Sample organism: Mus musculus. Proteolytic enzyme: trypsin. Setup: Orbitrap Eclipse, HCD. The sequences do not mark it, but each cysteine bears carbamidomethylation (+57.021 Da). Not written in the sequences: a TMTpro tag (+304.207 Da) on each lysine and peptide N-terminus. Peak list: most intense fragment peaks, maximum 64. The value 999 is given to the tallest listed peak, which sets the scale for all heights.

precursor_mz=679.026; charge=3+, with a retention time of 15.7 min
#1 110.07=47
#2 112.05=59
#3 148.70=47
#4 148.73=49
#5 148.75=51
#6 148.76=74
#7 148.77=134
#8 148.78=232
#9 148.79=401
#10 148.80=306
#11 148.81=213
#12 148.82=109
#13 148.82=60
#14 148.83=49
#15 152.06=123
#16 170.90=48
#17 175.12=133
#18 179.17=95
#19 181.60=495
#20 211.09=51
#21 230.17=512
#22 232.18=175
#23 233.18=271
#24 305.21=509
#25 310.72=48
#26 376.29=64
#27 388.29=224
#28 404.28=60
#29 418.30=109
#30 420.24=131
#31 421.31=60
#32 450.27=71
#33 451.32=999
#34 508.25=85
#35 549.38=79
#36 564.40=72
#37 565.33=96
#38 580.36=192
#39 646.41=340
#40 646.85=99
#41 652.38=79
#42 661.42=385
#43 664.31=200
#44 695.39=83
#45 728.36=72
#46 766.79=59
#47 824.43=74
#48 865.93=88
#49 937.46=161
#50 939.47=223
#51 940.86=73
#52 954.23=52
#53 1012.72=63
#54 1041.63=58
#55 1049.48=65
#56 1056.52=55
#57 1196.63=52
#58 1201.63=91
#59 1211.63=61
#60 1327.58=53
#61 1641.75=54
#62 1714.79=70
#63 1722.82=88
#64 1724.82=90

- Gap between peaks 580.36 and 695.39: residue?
  The gap comes to 115.03. The residue that fits is aspartate (D), residue mass 115.03.

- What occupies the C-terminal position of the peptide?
  It is lysine (K).

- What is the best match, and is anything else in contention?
  - DEDKDEDEK - near certain

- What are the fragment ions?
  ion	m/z
y1	451.32
y2	580.36
y3	695.39
y4	824.43
y5	939.47
b1	420.24
b3	664.31
b7(2+)	728.36
whole tag	305.21

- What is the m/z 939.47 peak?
  m/z 939.47: y5, the last 5 residues (DEDEK), charge 1+.

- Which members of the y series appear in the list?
  y1, y2, y3, y4 and y5.